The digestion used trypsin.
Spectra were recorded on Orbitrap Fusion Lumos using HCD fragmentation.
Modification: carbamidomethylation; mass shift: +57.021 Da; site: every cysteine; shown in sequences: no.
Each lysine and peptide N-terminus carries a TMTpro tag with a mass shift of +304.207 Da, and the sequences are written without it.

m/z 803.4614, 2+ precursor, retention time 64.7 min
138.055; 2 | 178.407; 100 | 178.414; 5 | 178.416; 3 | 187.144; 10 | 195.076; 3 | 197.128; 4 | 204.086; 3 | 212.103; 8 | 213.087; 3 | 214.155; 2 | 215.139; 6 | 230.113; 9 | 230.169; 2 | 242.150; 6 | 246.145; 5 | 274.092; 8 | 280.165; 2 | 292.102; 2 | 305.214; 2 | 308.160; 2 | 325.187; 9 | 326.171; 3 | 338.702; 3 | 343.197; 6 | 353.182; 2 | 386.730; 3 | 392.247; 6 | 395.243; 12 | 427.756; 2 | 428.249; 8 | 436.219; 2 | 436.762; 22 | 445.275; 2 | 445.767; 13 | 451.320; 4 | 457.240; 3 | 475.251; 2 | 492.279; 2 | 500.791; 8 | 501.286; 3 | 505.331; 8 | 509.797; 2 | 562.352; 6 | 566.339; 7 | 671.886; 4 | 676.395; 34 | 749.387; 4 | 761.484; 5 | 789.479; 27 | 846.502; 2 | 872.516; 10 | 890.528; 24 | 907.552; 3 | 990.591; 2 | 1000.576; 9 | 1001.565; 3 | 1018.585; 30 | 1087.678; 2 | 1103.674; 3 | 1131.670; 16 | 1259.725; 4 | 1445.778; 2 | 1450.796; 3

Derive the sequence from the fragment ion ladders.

A precursor at m/z 803.4614 with charge 2+ means a neutral mass of 1604.908 Da.

b ladder, starting at 1.007 for a proton, read from the N-terminus:
b1 392.247: +391.240 = S with the terminal +304.21
b2 505.331: +113.084 = L/I
b3 562.352: +57.021 = G
b4 676.395: +114.043 = N
b5 789.479: +113.084 = L/I
b6 890.528: +101.049 = T
b7 1018.585: +128.057 = Q
b8 1131.670: +113.085 = L/I
b9 1259.725: +128.055 = Q
Last b ion to whole peptide (MH+, less water): 328.18 = a stretch that the mass alone does not identify

Result: SLGNLTQLQ<gap 328.18>, incomplete where a mass is shown. I and L are not distinguished.

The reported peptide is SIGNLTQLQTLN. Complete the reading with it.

The gap of 328.18 is TLN, calculated 328.175.
Calculated mass 1604.906 Da; observed 1604.908 Da.

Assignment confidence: 99%
Peak assignments: 246.15 = y2 | 475.25 = y4 | 392.25 = b1 | 505.33 = b2 | 562.35 = b3 | 676.40 = b4 | 789.48 = b5 | 890.53 = b6 | 1018.59 = b7 | 1131.67 = b8 | 1259.73 = b9 | 457.24 = y4-H2O | 872.52 = b6-H2O | 1000.58 = b7-H2O | 1001.57 = b7-NH3 | 761.48 = a5 | 990.59 = a7 | 1103.67 = a8 | 325.19 = internal LTQ-H2O | 343.20 = internal LTQ | 305.21 = whole tag